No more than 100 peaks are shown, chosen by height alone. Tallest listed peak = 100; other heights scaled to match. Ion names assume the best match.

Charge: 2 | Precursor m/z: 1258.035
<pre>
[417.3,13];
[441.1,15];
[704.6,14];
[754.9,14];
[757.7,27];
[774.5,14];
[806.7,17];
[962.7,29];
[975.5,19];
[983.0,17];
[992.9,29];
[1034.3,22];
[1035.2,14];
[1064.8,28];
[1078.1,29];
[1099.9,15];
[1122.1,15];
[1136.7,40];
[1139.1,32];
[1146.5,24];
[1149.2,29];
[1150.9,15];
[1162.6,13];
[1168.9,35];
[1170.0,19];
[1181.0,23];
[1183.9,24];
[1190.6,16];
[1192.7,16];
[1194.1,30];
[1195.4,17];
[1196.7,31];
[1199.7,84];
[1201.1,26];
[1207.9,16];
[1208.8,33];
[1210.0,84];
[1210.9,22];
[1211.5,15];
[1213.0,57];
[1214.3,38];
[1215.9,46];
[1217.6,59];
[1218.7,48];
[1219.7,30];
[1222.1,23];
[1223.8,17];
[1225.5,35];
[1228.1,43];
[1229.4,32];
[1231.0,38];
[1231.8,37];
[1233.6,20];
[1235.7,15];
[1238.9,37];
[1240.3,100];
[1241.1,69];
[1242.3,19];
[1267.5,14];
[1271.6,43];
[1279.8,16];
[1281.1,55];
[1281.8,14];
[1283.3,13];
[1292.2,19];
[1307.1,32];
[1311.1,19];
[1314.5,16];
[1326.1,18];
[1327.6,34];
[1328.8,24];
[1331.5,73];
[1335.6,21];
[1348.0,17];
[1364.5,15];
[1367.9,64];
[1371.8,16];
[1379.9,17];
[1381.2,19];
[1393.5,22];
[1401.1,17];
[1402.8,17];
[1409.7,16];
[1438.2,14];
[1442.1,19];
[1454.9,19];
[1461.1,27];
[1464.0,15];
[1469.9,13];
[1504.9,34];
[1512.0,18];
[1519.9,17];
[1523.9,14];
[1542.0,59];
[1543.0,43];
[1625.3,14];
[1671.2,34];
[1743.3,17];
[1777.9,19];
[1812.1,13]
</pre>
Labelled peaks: 417.3: y3 | 704.6: y6 | 992.9: y9 | 1136.7: y11 | 1223.8: y12 | 1281.1: y13 | 1367.9: y14 | 1454.9: y15 | 1542.0: y16 | 1671.2: y17 | 774.5: b8 | 1235.7: b13 | 1379.9: b15 | 1523.9: b17 | 1812.1: b20 | 1217.6: b13-H2O | 1218.7: b13-H2O 13C | 1543.0: y16 13C
Candidates:
1. (ac)-SSGANEGEAESSSGSGSSNSSTVEIR - 90%
Elemental formula: C95H155N31O49
Explained intensity: 21%
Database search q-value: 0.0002
Species: Selaginella moellendorffii
Precursor neutral mass: 2514.055 Da

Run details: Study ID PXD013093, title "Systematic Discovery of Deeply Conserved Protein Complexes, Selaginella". Origin (species): Selaginella moellendorffii. Recorded for this sample: run type: fraction series; material: green tissue; extract: native protein extract, size exclusion chromatography; fraction: SEC fraction 05. Digestion was done with trypsin. Instrument = Orbitrap Fusion Lumos. The fragment scans are low resolution (about ±0.5 m/z).